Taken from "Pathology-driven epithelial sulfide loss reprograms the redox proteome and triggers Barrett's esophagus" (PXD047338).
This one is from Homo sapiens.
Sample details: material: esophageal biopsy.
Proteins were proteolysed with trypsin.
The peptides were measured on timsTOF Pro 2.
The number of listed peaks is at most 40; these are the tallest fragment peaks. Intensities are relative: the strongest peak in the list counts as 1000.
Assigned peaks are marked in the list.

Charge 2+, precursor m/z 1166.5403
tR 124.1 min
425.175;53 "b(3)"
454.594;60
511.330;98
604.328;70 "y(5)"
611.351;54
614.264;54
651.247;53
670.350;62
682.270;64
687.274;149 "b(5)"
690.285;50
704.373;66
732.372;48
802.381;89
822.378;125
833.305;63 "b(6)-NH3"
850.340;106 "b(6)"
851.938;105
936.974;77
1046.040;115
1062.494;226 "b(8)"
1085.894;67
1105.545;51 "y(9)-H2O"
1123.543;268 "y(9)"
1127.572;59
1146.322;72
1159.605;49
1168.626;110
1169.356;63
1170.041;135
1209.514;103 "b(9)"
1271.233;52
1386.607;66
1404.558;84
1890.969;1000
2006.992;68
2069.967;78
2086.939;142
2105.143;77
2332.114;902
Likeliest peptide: NFYDFYLVM[Oxidation]PFM[Oxidation]QTDLQK - 90%
Chemical formula: C109H154N22O31S2; Calculated monoisotopic mass: 2331.0592 Da; Bond coverage: 6 of 17; Taxon: Homo sapiens; Order taken from the database: N1-Y3, D4-F5, L7-V8, P10-Q13, T14-K18